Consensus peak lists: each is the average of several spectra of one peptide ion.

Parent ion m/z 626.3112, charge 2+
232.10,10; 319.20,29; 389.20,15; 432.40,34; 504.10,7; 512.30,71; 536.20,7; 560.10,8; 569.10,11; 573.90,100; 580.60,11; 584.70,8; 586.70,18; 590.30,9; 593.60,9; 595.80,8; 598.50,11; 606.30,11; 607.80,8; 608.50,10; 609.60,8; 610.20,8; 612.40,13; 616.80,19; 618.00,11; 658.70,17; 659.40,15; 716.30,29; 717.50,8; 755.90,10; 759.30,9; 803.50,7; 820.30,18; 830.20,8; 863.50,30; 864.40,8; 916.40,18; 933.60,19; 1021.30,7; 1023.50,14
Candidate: DIC[Carbamidomethyl]FGNIISGR [0.99]
Modified residues: carbamidomethylation on C3 | Molecular formula: C53H86N16O17S | Monoisotopic mass: 1250.6078 Da | Matched intensity: 50% | Bond coverage: 8 of 10 | Organism: Schizosaccharomyces pombe | Order not fixed by the main ion series: N6-I7, G10-R11
Marked peaks:
232.10: y2
319.20: y3
659.40: y6
716.30: y7
863.50: y8
1023.50: y9
512.30: y9^2
569.10: y10^2
389.20: b3
536.20: b4
820.30: b7
933.60: b8
803.50: b7-NH3
916.40: b8-NH3
432.40: y4 or y8^2
864.40: y8 isotope

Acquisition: Taxonomy: Schizosaccharomyces pombe. Fragmentation was done with CID. MS2 resolution: low (0.5 m/z tolerance).